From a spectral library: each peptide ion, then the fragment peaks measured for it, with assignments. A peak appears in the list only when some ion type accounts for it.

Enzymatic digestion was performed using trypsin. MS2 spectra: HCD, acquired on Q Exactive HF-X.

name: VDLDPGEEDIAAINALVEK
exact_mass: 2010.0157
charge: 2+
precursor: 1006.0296
x: [129.104,130.088,147.115,155.084,187.110,201.126,215.106,229.122,258.148,270.111,276.159,284.128,299.175,328.191,344.150,375.229,399.156,413.173,425.207,443.220,488.314,528.201,540.269,559.352,597.295,641.286,673.397,726.341,775.918,784.923,786.483,842.436,855.384,857.521,928.559,970.409,1041.645,1083.503,1156.673,1285.717,1414.764,1471.785,1568.839]
height: [37,28,66,43,97,40,331,103,71,23,147,168,31,102,141,146,53,166,26,266,85,304,24,61,30,89,224,98,63,999,150,55,60,235,406,31,148,41,161,167,44,86,288]
assignment: ["y1-H2O+","y1-NH3+","y1+","int(PG)","a2+","int(DL-CO)","b2+","int(DL)","y2-H2O+","int(DPG)","y2+","int(PGE)","int(AIN)","b3+","int(DLD)","y3+","int(DPGE)","int(PGEE)","b4-H2O+","b4+","y4+","int(PGEED)","b5+","y5+","b6+","int(PGEEDI)","y6+","b7+","y15-H2O++","y15++","y7+","y16++","b8+","y8+","y9+","b9+","y10+","b10+","y11+","y12+","y13+","y14+","y15+"]
Estimated confidence: very strong

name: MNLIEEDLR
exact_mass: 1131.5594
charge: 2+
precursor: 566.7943
x: [102.057,104.055,158.095,175.122,199.183,200.142,218.099,227.178,228.138,229.068,243.139,246.094,288.207,331.184,341.223,342.154,359.179,386.210,403.236,532.280,643.314,661.324,774.410,869.486,887.495,984.510,1001.540]
height: [68,468,31,136,112,101,55,41,74,152,23,999,664,23,29,45,377,22,59,156,79,796,648,23,447,35,176]
assignment: ["imm. E","imm. M","y1-NH3+","y1+","int(LI-CO)","int(NL-CO)","a2+","int(LI)","int(NL)","b2-NH3+","int(IE)","b2+","y2+","a3+","int(NLI)","b3-NH3+","b3+","y3-NH3+","y3+","y4+","y5-H2O+","y5+","y6+","y7-H2O+","y7+","y8-NH3+","y8+"]
Estimated confidence: very strong